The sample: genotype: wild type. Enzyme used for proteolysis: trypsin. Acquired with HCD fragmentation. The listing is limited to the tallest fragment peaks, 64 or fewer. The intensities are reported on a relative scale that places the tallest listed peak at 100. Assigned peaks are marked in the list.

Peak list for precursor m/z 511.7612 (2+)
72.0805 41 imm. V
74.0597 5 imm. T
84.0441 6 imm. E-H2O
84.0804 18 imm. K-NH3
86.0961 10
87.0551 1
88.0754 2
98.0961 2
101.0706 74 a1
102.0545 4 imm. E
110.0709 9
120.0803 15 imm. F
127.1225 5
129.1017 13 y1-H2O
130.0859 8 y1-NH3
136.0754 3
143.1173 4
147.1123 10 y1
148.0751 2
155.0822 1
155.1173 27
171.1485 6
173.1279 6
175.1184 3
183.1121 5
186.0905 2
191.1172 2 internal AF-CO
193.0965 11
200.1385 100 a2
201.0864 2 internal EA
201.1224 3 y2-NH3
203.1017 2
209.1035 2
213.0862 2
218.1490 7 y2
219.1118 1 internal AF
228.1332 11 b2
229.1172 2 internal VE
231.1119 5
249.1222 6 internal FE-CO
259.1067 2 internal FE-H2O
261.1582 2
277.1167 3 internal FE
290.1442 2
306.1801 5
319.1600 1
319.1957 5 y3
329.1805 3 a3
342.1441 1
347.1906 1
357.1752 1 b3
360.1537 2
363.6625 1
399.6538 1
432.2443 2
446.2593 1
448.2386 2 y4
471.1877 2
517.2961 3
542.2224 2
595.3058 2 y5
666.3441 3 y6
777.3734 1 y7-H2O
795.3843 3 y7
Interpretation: (cam)-AVEAFETAK
Estimated probability: 75%
Other contenders: none of these, 25%